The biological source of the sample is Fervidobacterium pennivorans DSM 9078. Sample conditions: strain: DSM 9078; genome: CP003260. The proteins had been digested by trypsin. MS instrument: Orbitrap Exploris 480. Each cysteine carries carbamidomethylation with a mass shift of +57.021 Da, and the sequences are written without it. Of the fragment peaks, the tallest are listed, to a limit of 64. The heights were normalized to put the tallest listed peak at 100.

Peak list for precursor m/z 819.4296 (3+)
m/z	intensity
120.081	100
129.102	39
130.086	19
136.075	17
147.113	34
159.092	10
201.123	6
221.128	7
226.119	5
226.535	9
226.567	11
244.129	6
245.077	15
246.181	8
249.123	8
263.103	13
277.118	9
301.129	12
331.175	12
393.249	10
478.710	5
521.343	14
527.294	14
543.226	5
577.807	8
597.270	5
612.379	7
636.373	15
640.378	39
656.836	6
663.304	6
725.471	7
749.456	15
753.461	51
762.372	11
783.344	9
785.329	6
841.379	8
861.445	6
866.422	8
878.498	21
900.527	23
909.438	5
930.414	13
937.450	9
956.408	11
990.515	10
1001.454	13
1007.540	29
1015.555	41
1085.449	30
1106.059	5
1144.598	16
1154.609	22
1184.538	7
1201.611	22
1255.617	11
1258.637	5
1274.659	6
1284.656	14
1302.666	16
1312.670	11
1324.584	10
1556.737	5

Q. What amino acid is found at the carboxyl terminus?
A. The residue is lysine (K).

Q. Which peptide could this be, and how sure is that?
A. ERLQLLFDEGTFEELDKFVK
Certainty: confident, 98%

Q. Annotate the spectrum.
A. 120.081 = imm(F), 129.102 = y1-H2O, 130.086 = y1-NH3, 147.113 = y1, 221.128 = internal TF-CO, 244.129 = internal DK, 245.077 = internal DE, 246.181 = y2, 249.123 = internal TF, 263.103 = internal FD, 277.118 = internal FE, 393.249 = y3, 521.343 = y4, 527.294 = b4, 577.807 = y9++, 612.379 = a5, 636.373 = y5, 640.378 = b5, 656.836 = y11++, 725.471 = a6, 749.456 = y6, 753.461 = b6, 878.498 = y7, 900.527 = b7, 990.515 = y8-NH3, 1007.540 = y8, 1015.555 = b8, 1106.059 = b18++, 1144.598 = b9, 1154.609 = y9, 1201.611 = b10, 1284.656 = b11-H2O, 1302.666 = b11, 1312.670 = y11, 1556.737 = y13

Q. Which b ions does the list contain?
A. b4, b5, b6, b7, b8, b9, b10, b11 and b18.

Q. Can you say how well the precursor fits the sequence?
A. We calculate m/z 819.4284, so the error is +1.4 ppm.

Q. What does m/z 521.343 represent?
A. m/z 521.343 represents y4, namely the last 4 residues (KFVK), charge 1+.